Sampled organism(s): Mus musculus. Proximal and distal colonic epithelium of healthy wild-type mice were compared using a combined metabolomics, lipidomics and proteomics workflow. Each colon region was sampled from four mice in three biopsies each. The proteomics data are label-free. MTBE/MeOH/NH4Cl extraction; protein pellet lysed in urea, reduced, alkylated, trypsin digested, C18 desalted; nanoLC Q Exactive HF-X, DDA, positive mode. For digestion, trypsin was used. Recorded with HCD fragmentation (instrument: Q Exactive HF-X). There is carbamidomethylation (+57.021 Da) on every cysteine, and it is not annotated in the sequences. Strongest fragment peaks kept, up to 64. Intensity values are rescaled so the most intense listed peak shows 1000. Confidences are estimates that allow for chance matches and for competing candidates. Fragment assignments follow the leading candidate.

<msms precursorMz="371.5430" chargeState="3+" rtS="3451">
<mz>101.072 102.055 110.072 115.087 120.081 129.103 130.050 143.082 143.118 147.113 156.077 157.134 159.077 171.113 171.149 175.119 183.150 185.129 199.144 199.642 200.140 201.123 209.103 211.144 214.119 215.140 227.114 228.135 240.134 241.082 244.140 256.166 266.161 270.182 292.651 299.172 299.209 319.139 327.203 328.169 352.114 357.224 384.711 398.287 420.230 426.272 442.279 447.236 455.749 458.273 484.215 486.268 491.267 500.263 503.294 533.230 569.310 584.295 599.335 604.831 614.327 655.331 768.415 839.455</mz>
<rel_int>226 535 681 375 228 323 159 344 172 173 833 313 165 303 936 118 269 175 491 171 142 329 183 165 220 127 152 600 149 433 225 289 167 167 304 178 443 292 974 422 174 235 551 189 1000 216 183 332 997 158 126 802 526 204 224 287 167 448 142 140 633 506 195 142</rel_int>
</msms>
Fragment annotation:
y1 +K	147.11
y5	599.34
y9++	500.26
b2 +IT	215.14
y1-H2O	129.10
y9-H2O++	491.27
imm(E)	102.06
imm(H)	110.07
Hits:
* ITGEIMHALK	strong, 90%
Molecular formula: C49H85N13O14S | Monoisotopic mass: 1111.6060 Da | Precursor error: +1.1 ppm | Matched intensity: 13% | Backbone bonds with an ion: 4 of 9 | Protein match: PDZ and LIM domain protein 7 (Pdlim7, Q3TJD7) | Species: Mus musculus